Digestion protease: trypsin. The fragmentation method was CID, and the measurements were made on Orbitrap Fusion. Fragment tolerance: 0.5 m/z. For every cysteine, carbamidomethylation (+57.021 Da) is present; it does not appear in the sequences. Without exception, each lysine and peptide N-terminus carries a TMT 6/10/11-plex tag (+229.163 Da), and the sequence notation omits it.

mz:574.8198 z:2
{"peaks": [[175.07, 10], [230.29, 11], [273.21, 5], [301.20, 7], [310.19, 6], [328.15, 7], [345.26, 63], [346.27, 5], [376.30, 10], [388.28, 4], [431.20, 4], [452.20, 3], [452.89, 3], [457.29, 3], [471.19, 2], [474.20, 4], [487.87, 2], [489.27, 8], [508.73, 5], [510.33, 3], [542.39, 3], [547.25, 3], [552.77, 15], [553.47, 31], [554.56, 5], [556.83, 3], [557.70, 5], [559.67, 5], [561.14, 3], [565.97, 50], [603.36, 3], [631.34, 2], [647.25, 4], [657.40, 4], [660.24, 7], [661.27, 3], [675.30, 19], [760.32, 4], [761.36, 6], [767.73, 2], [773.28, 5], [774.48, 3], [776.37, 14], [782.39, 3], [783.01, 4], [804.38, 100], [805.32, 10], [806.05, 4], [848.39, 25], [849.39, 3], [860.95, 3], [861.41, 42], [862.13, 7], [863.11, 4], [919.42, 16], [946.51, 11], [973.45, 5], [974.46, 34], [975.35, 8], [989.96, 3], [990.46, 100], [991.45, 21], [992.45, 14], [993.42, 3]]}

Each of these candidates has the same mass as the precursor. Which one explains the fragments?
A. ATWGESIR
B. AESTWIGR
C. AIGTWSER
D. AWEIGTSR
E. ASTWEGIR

E, i.e. ASTWEGIR. The b and y ions that match come to 7 for A, 6 for B, 5 for C, 4 for D and 13 for E.

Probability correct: 0.99
Assignments:
804.38 b5
345.26 y3
565.97 parent-H2O++
861.41 b6
974.46 b7
848.39 y7
675.30 b4
776.37 a5
946.51 a7
175.07 y1
805.32 b5 iso1
489.27 b3
975.35 b7 iso1
301.20 b1
660.24 y5
328.15 y3-NH3
761.36 y6
273.21 a1
657.40 b4-H2O
388.28 b2
474.20 y4
849.39 y7 iso1
661.27 y5 iso1
457.29 y4-NH3
471.19 b3-H2O